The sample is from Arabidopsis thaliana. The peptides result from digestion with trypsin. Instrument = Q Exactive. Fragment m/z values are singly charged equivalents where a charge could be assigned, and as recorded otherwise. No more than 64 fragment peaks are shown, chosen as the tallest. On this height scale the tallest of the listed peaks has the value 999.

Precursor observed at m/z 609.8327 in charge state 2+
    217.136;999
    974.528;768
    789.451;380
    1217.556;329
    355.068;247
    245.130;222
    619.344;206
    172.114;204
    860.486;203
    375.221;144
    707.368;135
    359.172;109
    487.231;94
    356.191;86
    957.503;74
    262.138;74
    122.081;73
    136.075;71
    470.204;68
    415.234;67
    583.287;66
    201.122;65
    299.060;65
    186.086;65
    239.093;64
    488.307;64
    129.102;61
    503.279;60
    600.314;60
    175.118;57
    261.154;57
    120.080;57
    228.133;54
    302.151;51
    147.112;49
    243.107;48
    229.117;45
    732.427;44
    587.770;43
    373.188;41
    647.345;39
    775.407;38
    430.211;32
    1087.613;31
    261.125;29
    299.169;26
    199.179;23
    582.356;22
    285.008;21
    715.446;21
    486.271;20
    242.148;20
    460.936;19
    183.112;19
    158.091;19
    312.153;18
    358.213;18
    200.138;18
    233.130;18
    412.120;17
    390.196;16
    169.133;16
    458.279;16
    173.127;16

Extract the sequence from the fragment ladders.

Precursor at m/z 609.8327 and 2+, hence neutral mass 1217.651 Da.

y series, reading in from the C-terminus, initial value water plus a proton (19.018):
y1 147.112: +128.094 = K
y2 262.138: +115.026 = D
y3 375.221: +113.083 = L/I
y4 488.307: +113.086 = L/I
y5 619.344: +131.037 = M
y6 732.427: +113.083 = L/I
y7 789.451: +57.024 = G
y8 860.486: +71.035 = A
y9 974.528: +114.042 = N
y10 1087.613: +113.085 = L/I
Difference between MH+ and the last y ion: 131.05 = M

b ladder, starting at 1.007 for a proton, read from the N-terminus:
b2 245.130: +244.123 = possibly F + P, or L/I + M (order not shown)
b3 359.172: +114.042 = N
b4 430.211: +71.039 = A
b5 487.231: +57.020 = G
b6 600.314: +113.083 = L/I

Spectrum assigned to MINAGIMIIDK (calc. 1217.651 Da). Caveat: nothing in these steps tells L from I.

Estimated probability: 0.99
Fragment annotation: 147.112 y1, 262.138 y2, 375.221 y3, 488.307 y4, 619.344 y5, 732.427 y6, 789.451 y7, 860.486 y8, 974.528 y9, 1087.613 y10, 245.130 b2, 359.172 b3, 430.211 b4, 487.231 b5, 600.314 b6, 129.102 y1-H2O, 957.503 y9-NH3, 470.204 b5-NH3, 583.287 b6-NH3, 217.136 a2, 158.091 NA-CO internal, 186.086 NA internal, 200.138 IN-CO internal, 201.122 ID-CO internal, 228.133 IN internal, 229.117 ID internal, 242.148 AGI internal, 243.107 NAG internal, 299.169 INA internal, 302.151 GIM internal, 356.191 INAG internal, 358.213 IMI internal, 373.188 AGIM internal, 415.234 GIMI internal